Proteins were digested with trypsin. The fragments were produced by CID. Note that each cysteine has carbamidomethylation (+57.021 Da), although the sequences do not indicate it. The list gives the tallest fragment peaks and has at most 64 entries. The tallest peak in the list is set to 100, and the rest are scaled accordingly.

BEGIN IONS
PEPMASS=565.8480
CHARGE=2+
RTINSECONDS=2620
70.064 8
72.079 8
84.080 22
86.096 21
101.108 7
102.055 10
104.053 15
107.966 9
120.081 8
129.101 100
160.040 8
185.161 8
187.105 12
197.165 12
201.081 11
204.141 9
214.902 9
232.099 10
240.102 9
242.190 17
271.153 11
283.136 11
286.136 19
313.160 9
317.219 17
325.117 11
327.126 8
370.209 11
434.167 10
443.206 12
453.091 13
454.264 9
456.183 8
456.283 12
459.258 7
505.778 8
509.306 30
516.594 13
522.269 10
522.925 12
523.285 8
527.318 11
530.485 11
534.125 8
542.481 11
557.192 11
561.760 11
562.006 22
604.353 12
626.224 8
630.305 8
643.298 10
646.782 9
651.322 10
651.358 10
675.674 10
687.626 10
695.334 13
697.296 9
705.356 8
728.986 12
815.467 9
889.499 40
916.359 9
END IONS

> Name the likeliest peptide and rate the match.
- LKDVASTVLGK: high, 99%

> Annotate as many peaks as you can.
mz,ion
72.079,imm(V)
84.080,imm(K-NH3)
86.096,imm(L/I)
101.108,imm(K)
129.101,y1-H2O
187.105,y2-NH3
242.190,b2
317.219,y3
456.283,b4
509.306,y10++
527.318,b5
889.499,y9

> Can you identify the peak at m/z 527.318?
At m/z 527.318: b5, corresponding to the first 5 residues (LKDVA), charge 1+.

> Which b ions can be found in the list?
b2, b4 and b5.

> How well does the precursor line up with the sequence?
The expected m/z is 565.8426, making the error +9.5 ppm.